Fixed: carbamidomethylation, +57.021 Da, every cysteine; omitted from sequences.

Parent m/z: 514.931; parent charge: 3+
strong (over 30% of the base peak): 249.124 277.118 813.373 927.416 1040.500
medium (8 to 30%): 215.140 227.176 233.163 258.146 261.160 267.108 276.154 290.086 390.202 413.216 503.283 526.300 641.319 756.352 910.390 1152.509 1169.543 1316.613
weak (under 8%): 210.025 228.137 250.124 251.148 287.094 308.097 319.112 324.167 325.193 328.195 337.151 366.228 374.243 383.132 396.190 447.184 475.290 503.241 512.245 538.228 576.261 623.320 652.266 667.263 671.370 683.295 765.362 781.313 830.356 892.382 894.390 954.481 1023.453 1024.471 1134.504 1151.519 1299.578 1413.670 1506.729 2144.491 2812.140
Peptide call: ILFEINGDDLHEK (0.99)
Mods: none
Theoretical neutral mass: 1541.7726 Da
Backbone bonds with an ion: 10 of 12
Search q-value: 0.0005
Neutral mass: 1541.771 Da
Fragment annotation: {"227.176": "b2", "233.163": "internal-LF-CO", "249.124": "internal-FE-CO", "251.148": "internal-LH", "258.146": "y2-H2O", "261.160": "internal-LF", "267.108": "internal-HE", "276.154": "y2", "277.118": "internal-FE", "374.243": "b3", "390.202": "internal-LFE", "396.190": "y3-NH3", "413.216": "y3", "475.290": "a4", "503.283": "b4", "512.245": "y9-NH3++", "526.300": "y4", "576.261": "y10-H2O++", "623.320": "y5-H2O", "641.319": "y5", "756.352": "y6", "813.373": "y7", "910.390": "y8-NH3", "927.416": "y8", "1040.500": "y9", "1151.519": "y10-H2O", "1152.509": "y10-NH3", "1169.543": "y10", "1299.578": "y11-NH3", "1316.613": "y11"}

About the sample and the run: Organism of origin: Saccharomyces cerevisiae. The sample: material: mitochondria. Protease: trypsin. Analysis was carried out on impact II. Processing: isotope clusters collapsed and converted to charge 1; other peaks left as measured.